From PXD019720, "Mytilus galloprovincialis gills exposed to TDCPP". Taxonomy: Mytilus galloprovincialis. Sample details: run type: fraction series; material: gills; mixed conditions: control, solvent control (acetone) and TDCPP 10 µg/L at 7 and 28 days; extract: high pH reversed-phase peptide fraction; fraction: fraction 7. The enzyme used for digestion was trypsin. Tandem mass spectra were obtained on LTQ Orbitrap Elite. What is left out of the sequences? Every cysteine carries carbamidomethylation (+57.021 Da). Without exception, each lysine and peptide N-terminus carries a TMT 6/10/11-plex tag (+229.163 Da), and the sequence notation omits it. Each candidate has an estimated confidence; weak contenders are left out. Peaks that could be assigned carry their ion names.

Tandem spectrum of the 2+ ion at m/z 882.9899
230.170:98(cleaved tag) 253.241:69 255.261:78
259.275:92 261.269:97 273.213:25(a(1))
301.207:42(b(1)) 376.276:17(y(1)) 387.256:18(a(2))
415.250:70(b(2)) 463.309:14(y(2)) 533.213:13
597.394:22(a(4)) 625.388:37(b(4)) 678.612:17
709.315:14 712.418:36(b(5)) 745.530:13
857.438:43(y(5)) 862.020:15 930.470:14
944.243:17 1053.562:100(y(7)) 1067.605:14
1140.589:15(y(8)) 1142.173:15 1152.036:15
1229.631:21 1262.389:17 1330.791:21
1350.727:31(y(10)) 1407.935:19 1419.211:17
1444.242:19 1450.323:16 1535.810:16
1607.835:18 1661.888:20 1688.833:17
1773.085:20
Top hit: ANPLSPVYCASK (0.99)
Chemical formula: C73[13C]8H131N17[15N]2O22S | Precursor mass error: +0.4 ppm | Cleavages seen: 7 of 11 | Protein: 15-hydroxyprostaglandin dehydrogenase [NAD(+)] (MGAL_10B088488, A0A8B6E0Z9) | Location: 146-157 | Protein's organism: Mytilus galloprovincialis | Precursor neutral mass: 1763.965 Da